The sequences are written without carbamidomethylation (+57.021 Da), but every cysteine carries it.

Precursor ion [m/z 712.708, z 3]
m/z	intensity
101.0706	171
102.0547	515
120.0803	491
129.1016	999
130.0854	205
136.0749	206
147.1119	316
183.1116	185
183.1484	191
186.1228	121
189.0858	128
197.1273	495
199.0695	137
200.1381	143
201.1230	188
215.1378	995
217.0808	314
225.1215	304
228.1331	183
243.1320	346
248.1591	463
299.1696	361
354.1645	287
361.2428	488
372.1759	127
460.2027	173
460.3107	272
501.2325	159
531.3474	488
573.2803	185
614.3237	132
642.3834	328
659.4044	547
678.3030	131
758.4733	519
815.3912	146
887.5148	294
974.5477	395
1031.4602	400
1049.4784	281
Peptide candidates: {"ELEFAKDTDLSEVQAVLTK": 0.99}
Mods: none | Molecular formula: C94H154N22O34 | Bond coverage: 12 of 18 | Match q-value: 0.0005 | Protein match: Uncharacterized protein YozO (yozO, O31847) | Residues: 92-110 | Organism: Bacillus subtilis | Order not shown by the fragments: E1-L2, F4-D9
Annotation: immonium Q 101.0706, a1 102.0547, immonium F 120.0803, y1-18 129.1016, y1-17 130.0854, y1 147.1119, internal-LS-18 183.1116, internal-DT-28 189.0858, internal-DT-18 199.0695, internal-AK 200.1381, internal-LS 201.1230, a2 215.1378, internal-DT 217.0808, b2-18 225.1215, internal-VQ 228.1331, b2 243.1320, y2 248.1591, internal-VQA 299.1696, b3-18 354.1645, y3 361.2428, b3 372.1759, internal-KDTD 460.2027, y4 460.3107, b4-18 501.2325, y5 531.3474, y6-17 642.3834, y6 659.4044, y7 758.4733, b7-18 815.3912, y8 887.5148, y9 974.5477, b9-18 1031.4602, b9 1049.4784

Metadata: The origin of the sample is Bacillus subtilis subsp. subtilis str. 168. Conditions of this sample: strain: 168 trp+; material: cells (intracellular proteins); extract: Lys-C digest; method: Q Exactive, HCD. Fragmentation method: HCD.